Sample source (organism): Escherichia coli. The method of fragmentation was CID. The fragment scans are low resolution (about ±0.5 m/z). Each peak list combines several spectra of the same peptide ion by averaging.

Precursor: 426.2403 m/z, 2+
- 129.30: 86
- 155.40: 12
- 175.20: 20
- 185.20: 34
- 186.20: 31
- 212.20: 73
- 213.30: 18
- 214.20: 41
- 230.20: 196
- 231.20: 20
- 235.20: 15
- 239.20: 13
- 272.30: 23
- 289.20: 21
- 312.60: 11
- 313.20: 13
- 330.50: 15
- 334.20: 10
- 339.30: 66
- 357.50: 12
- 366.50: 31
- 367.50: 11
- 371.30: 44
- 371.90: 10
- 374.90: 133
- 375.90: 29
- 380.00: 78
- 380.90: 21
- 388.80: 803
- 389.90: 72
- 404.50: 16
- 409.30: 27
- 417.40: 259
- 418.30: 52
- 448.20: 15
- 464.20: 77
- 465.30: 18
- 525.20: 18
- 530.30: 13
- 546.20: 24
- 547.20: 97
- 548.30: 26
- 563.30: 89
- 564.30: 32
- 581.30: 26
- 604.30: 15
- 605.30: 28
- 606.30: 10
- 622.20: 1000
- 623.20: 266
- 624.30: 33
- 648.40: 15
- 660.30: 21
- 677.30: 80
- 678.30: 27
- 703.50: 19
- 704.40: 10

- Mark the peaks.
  {"212.20": "b2-H2O", "230.20": "b2", "289.20": "y3", "388.80": "b7^2", "417.40": "p-H2O^2", "464.20": "b4", "465.30": "b4 iso1", "546.20": "b5-NH3", "563.30": "b5", "564.30": "b5 iso1", "605.30": "y6-NH3", "606.30": "y6-NH3 iso1", "622.20": "y6", "623.20": "y6 iso1", "660.30": "b6-NH3", "677.30": "b6", "678.30": "b6 iso1"}

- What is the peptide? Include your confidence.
  TKPHVNVG - 0.99

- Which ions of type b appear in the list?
  b2, b4, b5, b6 and b7.

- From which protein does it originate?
  Elongation factor Tu 2 (tufB, P0CE48), residues 9 to 16; it is shared, with other genes numbering 1.

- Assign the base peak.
  m/z 622.20 is assigned as y6, that is, the last 6 residues (PHVNVG), charge 1+.

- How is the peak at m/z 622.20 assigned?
  m/z 622.20 is due to y6, that is, the last 6 residues (PHVNVG), charge 1+.